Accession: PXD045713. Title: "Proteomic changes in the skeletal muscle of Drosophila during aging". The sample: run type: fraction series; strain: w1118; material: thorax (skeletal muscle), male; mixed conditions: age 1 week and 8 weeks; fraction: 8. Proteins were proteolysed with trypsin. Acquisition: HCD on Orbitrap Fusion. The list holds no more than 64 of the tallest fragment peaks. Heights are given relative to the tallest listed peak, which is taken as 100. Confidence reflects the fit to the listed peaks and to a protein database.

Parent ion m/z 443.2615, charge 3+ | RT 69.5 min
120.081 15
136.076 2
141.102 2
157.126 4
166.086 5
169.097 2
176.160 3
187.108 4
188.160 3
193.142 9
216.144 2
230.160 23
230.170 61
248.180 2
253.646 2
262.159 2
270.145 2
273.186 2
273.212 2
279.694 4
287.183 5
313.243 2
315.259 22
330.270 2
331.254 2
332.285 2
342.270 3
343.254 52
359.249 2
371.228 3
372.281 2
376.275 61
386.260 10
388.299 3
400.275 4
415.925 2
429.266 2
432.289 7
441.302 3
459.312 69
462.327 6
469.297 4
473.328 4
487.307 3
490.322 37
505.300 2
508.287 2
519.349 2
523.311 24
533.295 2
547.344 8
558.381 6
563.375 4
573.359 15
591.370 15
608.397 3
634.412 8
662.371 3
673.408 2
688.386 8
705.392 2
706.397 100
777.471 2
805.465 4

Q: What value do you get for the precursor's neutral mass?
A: Take the m/z, subtract 1.00728, multiply what remains by 3, and you get 1326.763 Da.

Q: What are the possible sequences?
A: (tmt)-IFTDVM(ox)K(tmt)
Est. probability: 0.99

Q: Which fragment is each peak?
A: 376.275 (y1), 523.311 (y2), 262.159 (y2(2+)), 343.254 (b1), 490.322 (b2), 591.370 (b3), 706.397 (b4), 805.465 (b5), 359.249 (y1-17), 459.312 (y2-64), 505.300 (y2-18), 230.160 (y2-64(2+)), 253.646 (y2-17(2+)), 558.381 (y3-64), 673.408 (y4-64), 573.359 (b3-18), 688.386 (b4-18), 315.259 (a1), 462.327 (a2), 563.375 (a3), 777.471 (a5), 120.081 (imm F), 230.170 (tag ion)